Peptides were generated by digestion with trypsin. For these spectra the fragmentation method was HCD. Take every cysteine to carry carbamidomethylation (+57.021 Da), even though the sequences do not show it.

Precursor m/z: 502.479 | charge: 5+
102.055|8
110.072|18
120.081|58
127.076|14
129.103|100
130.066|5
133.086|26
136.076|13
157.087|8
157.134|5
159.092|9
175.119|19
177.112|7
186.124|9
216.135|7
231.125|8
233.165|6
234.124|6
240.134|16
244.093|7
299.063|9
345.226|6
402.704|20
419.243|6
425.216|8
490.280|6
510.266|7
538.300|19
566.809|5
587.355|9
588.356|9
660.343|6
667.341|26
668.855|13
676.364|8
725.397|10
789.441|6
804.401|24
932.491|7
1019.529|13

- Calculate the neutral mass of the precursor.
  2507.359 Da, which is the difference m/z − 1.00728 multiplied by 5.

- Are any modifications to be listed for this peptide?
  No modifications to list.

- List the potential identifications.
  IGKENFIEKLGFISKHELYSR
Confidence: secure

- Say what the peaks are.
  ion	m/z
immonium E	102.055
immonium H	110.072
immonium F	120.081
immonium Y	136.076
y1	175.119
int. GK	186.124
int. SK	216.135
int. EN	244.093
y6++	402.704
y3	425.216
y8++	510.266
y4	538.300
y9++	566.809
y11-NH3++	660.343
y5	667.341
y11++	668.855
y12++	725.397
y13++	789.441
y6	804.401
y7	932.491
y8	1019.529

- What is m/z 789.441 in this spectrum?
  Peak m/z 789.441 -> y13++: the last 13 residues (KLGFISKHELYSR), charge 2+.

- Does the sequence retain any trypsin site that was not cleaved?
  3, on the C-terminal side of K3, K9 and K15.

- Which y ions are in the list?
  y1, y3, y4, y5, y6, y7, y8, y9, y11, y12 and y13.

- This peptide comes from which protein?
  General vesicular transport factor p115 (USO1, O60763), residues 572 to 592.